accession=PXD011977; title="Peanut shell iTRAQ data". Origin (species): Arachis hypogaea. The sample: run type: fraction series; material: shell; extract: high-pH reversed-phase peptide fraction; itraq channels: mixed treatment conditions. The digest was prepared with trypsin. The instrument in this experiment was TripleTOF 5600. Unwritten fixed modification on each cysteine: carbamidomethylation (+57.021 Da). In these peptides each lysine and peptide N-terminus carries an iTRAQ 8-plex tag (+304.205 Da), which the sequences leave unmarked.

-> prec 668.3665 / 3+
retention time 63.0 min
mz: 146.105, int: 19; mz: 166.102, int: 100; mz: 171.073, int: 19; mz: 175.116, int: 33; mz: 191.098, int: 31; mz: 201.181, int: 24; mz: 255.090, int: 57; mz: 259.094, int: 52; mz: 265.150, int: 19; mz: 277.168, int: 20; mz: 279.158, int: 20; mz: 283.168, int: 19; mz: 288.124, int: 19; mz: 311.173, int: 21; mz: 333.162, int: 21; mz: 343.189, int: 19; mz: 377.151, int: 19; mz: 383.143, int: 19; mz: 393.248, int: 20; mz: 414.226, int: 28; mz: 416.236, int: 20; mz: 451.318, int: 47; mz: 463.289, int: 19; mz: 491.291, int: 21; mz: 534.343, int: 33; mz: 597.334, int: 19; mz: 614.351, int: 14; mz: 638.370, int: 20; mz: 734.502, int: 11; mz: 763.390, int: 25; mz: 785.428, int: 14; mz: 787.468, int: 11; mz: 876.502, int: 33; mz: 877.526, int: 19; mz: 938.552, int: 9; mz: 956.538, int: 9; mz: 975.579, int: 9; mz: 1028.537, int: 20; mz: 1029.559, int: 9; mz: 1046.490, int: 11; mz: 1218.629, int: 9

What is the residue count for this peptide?
It contains 13 residues.

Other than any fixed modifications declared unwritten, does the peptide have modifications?
No, there is none to report.

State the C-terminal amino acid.
R = arginine.

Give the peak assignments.
175.12 = y1 +R, 534.34 = y4 +FLV, 876.50 = y7 +LND, 975.58 = y8 +V, 1218.63 = y10 +DQ, 491.29 = b1 +W, 638.37 = b2 +F, 785.43 = b3 +F, 463.29 = a1

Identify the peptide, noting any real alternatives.
WFFDQVLNDFLVR (confidence 99%)

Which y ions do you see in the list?
y1, y4, y7, y8 and y10.

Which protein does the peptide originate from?
NADH-ubiquinone oxidoreductase chain 5 (nad5, A0A8F2YUQ3), residues 563 to 575; the same sequence is also encoded elsewhere (other genes: 1).